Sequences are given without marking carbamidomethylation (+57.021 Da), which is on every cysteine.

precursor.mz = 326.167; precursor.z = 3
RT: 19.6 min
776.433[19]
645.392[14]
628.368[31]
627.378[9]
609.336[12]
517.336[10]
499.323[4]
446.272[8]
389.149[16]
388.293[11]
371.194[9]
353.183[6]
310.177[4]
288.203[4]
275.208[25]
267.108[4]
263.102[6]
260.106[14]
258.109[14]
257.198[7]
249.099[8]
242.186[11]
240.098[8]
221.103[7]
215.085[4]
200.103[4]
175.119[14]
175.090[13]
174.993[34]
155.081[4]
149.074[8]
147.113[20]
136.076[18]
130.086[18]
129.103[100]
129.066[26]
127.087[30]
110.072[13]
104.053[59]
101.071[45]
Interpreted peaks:
ion	m/z
y1	175.119
y2	288.203
y4	446.272
y5	609.336
imm(H)	110.072
imm(Y)	136.076
Sequences that fit:
1. TEHYSAIR	90%
Modified residues: none
Calculated monoisotopic mass: 975.4774 Da
Explained intensity: 10%
Cleavages seen: 4 of 7
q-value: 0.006
Likely also present: AGAMQEIKK (3+), giving b2 129.066, y1 147.113, b3 200.103, y2 275.208, y3 388.293, y4 517.336, y5 645.392, y6 776.433

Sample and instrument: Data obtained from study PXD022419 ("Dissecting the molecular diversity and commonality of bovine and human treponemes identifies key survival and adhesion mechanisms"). Experimental condition: material: cell pellet. The sample was digested using trypsin. Spectra were acquired on Q Exactive.